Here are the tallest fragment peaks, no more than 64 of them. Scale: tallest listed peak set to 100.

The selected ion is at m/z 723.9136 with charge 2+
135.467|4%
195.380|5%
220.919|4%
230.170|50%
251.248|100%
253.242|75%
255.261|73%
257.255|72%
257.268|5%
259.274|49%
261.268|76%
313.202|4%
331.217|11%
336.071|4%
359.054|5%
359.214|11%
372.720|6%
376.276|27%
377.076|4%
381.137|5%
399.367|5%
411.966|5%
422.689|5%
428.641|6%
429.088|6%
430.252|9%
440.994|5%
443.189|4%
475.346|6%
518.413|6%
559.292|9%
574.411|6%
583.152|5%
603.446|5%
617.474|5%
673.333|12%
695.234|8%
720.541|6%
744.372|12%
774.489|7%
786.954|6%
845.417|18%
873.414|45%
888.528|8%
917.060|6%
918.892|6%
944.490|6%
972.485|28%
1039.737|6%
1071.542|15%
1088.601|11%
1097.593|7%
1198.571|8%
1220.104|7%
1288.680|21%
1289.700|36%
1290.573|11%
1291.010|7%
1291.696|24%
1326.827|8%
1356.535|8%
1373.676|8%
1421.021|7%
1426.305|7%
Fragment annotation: 376.276 [y1], 475.346 [y2], 574.411 [y3], 774.489 [y5], 888.528 [y6], 1088.601 [y8], 359.214 [b1], 430.252 [b2], 559.292 [b3], 673.333 [b4], 744.372 [b5], 873.414 [b6], 972.485 [b7], 1071.542 [b8], 331.217 [a1], 845.417 [a6], 944.490 [a7], 230.170 [cleaved tag]
Best hit: [+229.1629]-EAENAEVVK[+229.1629]
P(correct): 0.99
Theoretical neutral mass: 1445.8132 Da; Precursor error: -0.3 ppm; Share of listed intensity explained: 28%; Bond coverage: 8 of 8; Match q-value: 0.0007; Protein: Uncharacterized protein (MGAL_10B040954, A0A8B6HK15); Residues: 150-158; Organism: Mytilus galloprovincialis; Measured neutral mass: 1445.813 Da; Residues the ladder does not order: none

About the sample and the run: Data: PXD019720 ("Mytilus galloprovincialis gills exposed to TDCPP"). Sample origin: Mytilus galloprovincialis. Digested with trypsin. Data acquired on LTQ Orbitrap Elite.